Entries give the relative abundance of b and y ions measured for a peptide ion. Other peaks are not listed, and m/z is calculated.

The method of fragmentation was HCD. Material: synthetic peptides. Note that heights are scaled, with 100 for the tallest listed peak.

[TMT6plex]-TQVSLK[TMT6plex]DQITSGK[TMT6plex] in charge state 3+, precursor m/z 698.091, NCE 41
<peaks>
    331.218 = 49 "b1"
    376.276 = 37 "y1"
    433.297 = 39 "y2"
    459.276 = 80 "b2"
    520.329 = 52 "y3"
    558.345 = 54 "b3"
    615.877 = 100 "b7 2+"
    621.377 = 90 "y4"
    645.377 = 49 "b4"
    679.906 = 37 "b8 2+"
    724.448 = 5 "y9 2+"
    734.461 = 28 "y5"
    736.448 = 7 "b9 2+"
    758.461 = 21 "b5"
    767.964 = 9 "y10 2+"
    786.972 = 4 "b10 2+"
    817.498 = 8 "y11 2+"
    862.520 = 31 "y6"
    881.527 = 6 "y12 2+"
    977.547 = 27 "y7"
    1230.746 = 7 "b7"
    1534.921 = 4 "y10"
</peaks>

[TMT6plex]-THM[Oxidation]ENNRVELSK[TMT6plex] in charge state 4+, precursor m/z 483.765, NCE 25
<peaks>
    234.642 = 10 "b2 2+"
    308.160 = 14 "b3 2+"
    372.681 = 7 "b4 2+"
    376.276 = 10 "y1"
    376.852 = 3 "b7 3+"
    452.889 = 17 "b9 3+"
    468.277 = 100 "b2"
    488.927 = 14 "y10 3+"
    490.584 = 10 "b10 3+"
    537.827 = 7 "y7 2+"
    576.392 = 7 "y3"
    594.849 = 21 "y8 2+"
    659.370 = 24 "y9 2+"
    678.830 = 10 "b9 2+"
    732.888 = 10 "y10 2+"
    735.372 = 3 "b10 2+"
</peaks>

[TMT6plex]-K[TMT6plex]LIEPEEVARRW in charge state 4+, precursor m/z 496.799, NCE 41
<peaks>
    294.218 = 16 "b1 2+"
    294.672 = 3 "y4 2+"
    344.206 = 18 "y5 2+"
    350.760 = 44 "b2 2+"
    361.198 = 6 "y2"
    407.302 = 47 "b3 2+"
    408.727 = 16 "y6 2+"
    471.823 = 100 "b4 2+"
    520.349 = 12 "b5 2+"
    521.775 = 30 "y8 2+"
    541.999 = 4 "b10 3+"
    584.871 = 36 "b6 2+"
    586.296 = 4 "y9 2+"
    642.838 = 3 "y10 2+"
    649.392 = 23 "b7 2+"
    699.380 = 11 "y11 2+"
    700.512 = 4 "b2"
    813.596 = 3 "b3"
    942.639 = 6 "b4"
    1042.543 = 10 "y8"
</peaks>

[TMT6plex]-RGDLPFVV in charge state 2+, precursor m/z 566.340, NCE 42
<peaks>
    118.086 = 6 "y1"
    217.155 = 11 "y2"
    336.206 = 27 "b4 2+"
    384.732 = 100 "b5 2+"
    386.271 = 7 "b1"
    443.293 = 2 "b2"
    458.266 = 40 "b6 2+"
    461.276 = 1 "y4"
    507.800 = 2 "b7 2+"
    558.320 = 46 "b3"
    671.404 = 19 "b4"
    746.408 = 2 "y7"
    768.457 = 5 "b5"
    915.525 = 20 "b6"
</peaks>

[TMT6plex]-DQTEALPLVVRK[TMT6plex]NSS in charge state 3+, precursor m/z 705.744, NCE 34
<peaks>
    345.197 = 88 "b1"
    473.256 = 31 "b2"
    574.303 = 19 "b3"
    614.882 = 56 "y9 2+"
    664.383 = 31 "y4"
    671.424 = 25 "y10 2+"
    703.346 = 81 "b4"
    706.943 = 44 "y11 2+"
    726.425 = 12 "b11 2+"
    771.464 = 19 "y12 2+"
    774.383 = 100 "b5"
    820.484 = 12 "y5"
    821.988 = 19 "y13 2+"
    886.017 = 44 "y14 2+"
    887.467 = 81 "b6"
    919.552 = 6 "y6"
    1097.604 = 12 "b8"
    1228.757 = 38 "y9"
</peaks>

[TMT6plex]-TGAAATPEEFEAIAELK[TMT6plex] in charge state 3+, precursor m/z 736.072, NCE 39
<peaks>
    376.276 = 50 "y1"
    459.276 = 7 "b3"
    489.360 = 37 "y2"
    530.314 = 13 "b4"
    601.351 = 31 "b5"
    618.402 = 35 "y3"
    689.440 = 54 "y4"
    702.398 = 100 "b6"
    802.524 = 15 "y5"
    873.561 = 9 "y6"
    928.494 = 11 "b8"
    1057.536 = 32 "b9"
    1204.605 = 2 "b10"
    1404.684 = 4 "b12"
</peaks>

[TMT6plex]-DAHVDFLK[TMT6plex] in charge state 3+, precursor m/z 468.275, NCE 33
<peaks>
    277.150 = 66 "b3 2+"
    326.684 = 7 "b4 2+"
    345.197 = 12 "b1"
    376.276 = 59 "y1"
    384.198 = 100 "b5 2+"
    416.234 = 42 "b2"
    457.732 = 8 "b6 2+"
    489.360 = 41 "y2"
    494.295 = 1 "y6 2+"
    514.274 = 1 "b7 2+"
    529.813 = 1 "y7 2+"
    553.293 = 54 "b3"
    636.428 = 40 "y3"
    652.362 = 2 "b4"
    751.455 = 32 "y4"
    767.389 = 5 "b5"
    850.524 = 5 "y5"
</peaks>

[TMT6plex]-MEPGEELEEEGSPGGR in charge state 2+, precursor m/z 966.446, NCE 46
<peaks>
    175.119 = 50 "y1"
    232.140 = 8 "y2"
    289.162 = 5 "y3"
    361.211 = 100 "b1"
    386.215 = 62 "y4"
    473.247 = 12 "y5"
    490.253 = 76 "b2"
    530.268 = 44 "y6"
    587.306 = 7 "b3"
    644.328 = 15 "b4"
    659.311 = 19 "y7"
    773.370 = 29 "b5"
    788.353 = 12 "y8"
    902.413 = 34 "b6"
    917.396 = 5 "y9"
    1015.497 = 5 "b7"
    1030.480 = 7 "y10"
    1144.539 = 4 "b8"
    1159.523 = 4 "y11"
    1273.582 = 1 "b9"
    1345.587 = 1 "y13"
    1442.639 = 5 "y14"
</peaks>

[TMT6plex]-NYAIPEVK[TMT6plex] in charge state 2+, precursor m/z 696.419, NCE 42
<peaks>
    344.213 = 62 "b1"
    376.276 = 36 "y1"
    475.344 = 27 "y2"
    507.276 = 71 "b2"
    578.314 = 100 "b3"
    604.387 = 6 "y3"
    691.398 = 23 "b4"
    701.440 = 62 "y4"
    814.524 = 4 "y5"
    885.561 = 2 "y6"
    917.493 = 2 "b6"
</peaks>

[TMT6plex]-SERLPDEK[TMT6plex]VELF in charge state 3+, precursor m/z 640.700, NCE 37
<peaks>
    166.086 = 18 "y1"
    279.170 = 11 "y2"
    301.677 = 35 "b3 2+"
    317.202 = 6 "b1"
    358.219 = 4 "b4 2+"
    406.745 = 2 "b5 2+"
    446.245 = 17 "b2"
    464.258 = 100 "b6 2+"
    528.780 = 16 "b7 2+"
    602.346 = 10 "b3"
    603.334 = 6 "y8 2+"
    707.409 = 12 "b8 2+"
    715.430 = 15 "b4"
    737.927 = 12 "y10 2+"
    756.943 = 5 "b9 2+"
    802.448 = 4 "y11 2+"
    812.483 = 5 "b5"
    821.464 = 15 "b10 2+"
    864.539 = 14 "y5"
    878.006 = 3 "b11 2+"
    927.510 = 27 "b6"
    993.582 = 40 "y6"
    1056.552 = 12 "b7"
    1108.609 = 4 "y7"
    1205.661 = 18 "y8"
    1318.746 = 6 "y9"
</peaks>